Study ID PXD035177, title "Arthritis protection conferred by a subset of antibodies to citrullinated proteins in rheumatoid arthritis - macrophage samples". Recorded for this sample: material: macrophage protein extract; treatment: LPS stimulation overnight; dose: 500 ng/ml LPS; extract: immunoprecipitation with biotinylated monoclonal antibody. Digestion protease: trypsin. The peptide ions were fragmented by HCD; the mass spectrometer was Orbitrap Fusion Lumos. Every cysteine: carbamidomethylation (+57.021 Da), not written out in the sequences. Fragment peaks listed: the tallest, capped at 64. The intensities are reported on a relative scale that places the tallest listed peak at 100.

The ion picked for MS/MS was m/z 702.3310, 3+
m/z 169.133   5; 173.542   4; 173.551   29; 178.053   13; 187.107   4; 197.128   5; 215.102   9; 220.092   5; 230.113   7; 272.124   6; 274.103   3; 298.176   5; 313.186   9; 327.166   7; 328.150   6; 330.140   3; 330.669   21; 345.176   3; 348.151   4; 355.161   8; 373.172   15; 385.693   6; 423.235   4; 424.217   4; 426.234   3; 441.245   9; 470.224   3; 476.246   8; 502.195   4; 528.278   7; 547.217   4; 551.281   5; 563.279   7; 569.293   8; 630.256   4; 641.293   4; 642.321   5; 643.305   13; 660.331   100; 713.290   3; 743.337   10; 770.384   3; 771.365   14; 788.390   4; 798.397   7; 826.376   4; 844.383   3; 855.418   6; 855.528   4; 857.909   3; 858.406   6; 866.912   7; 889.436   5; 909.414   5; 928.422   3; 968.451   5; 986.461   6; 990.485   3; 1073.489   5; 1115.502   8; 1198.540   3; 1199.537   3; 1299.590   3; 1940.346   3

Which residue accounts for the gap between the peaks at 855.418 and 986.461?
Taking the difference yields 131.043, in agreement with methionine (M), residue mass 131.040.

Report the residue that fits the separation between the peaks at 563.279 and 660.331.
The step is 97.052; proline (P) has residue mass 97.053 and matches it.

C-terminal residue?
Asparagine [N].

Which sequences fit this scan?
VDGTPVTQGMETTQPSKQSN - 99%

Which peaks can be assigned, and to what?
- 169.133: internal-PV-CO
- 187.107: a2
- 197.128: internal-PV
- 215.102: b2
- 220.092: y2
- 230.113: y4-NH3^2
- 272.124: b3
- 274.103: internal-DGT
- 298.176: internal-TPV
- 313.186: internal-PSK
- 327.166: internal-TQP
- 330.140: y3-H2O
- 330.669: y6^2
- 345.176: a4
- 348.151: y3
- 355.161: b4-H2O
- 373.172: b4
- 385.693: y7-H2O^2
- 426.234: internal-PVTQ
- 441.245: internal-QPSK
- 470.224: b5
- 476.246: y4
- 528.278: internal-PSKQS
- 551.281: b6-H2O
- 563.279: y5
- 569.293: b6
- 642.321: y6-H2O
- 643.305: y6-NH3
- 660.331: y6
- 770.384: y7-H2O
- 771.365: y7-NH3
- 788.390: y7
- 798.397: b8
- 855.418: b9
- 857.909: y16-H2O^2
- 858.406: y16-NH3^2
- 866.912: y16^2
- 889.436: y8
- 968.451: b10-H2O
- 986.461: b10
- 990.485: y9
- 1115.502: b11
- 1198.540: b12-H2O
- 1199.537: b12-H2O+i
- 1299.590: b13-H2O

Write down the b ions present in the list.
b2, b3, b4, b5, b6, b8, b9, b10 and b11.

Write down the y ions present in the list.
y2, y3, y4, y5, y6, y7, y8, y9 and y16.

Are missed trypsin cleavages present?
1 found, after K17.

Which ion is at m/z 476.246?
The peak at m/z 476.246 is the ion y4, which here means the last 4 residues (KQSN), charge 1+.